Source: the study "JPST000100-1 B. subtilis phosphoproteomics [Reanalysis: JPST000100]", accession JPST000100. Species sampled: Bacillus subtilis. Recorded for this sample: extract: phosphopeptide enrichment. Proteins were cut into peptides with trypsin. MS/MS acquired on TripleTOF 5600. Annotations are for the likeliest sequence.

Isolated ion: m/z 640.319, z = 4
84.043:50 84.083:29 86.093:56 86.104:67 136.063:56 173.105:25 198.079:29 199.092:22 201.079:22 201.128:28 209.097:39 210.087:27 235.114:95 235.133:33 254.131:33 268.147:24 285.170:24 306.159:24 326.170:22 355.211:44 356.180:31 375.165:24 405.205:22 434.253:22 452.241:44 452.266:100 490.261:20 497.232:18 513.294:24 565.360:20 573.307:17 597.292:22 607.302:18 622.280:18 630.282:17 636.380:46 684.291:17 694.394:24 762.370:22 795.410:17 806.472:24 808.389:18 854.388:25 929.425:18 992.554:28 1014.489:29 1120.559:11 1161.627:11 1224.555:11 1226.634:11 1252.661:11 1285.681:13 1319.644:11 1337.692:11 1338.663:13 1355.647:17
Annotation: 355.211 y3, 405.205 b7-17^2, 434.253 y4-18, 452.266 y4, 497.232 b8^2, 636.380 y6, 806.472 y8, 992.554 y10, 1355.647 b13-98
Candidate peptides:
#1 EAILNRES[Phospho]QSSTGIGEGIAIPHAK: 35%
#2 EAILNRESQS[Phospho]STGIGEGIAIPHAK: 25%
#3 EAILNRESQSS[Phospho]TGIGEGIAIPHAK: 20%
#4 EAILNRESQSST[Phospho]GIGEGIAIPHAK: 10%
Same sequence; the site is what is uncertain.
Protein's organism: Bacillus subtilis
Measured neutral mass: 2557.247 Da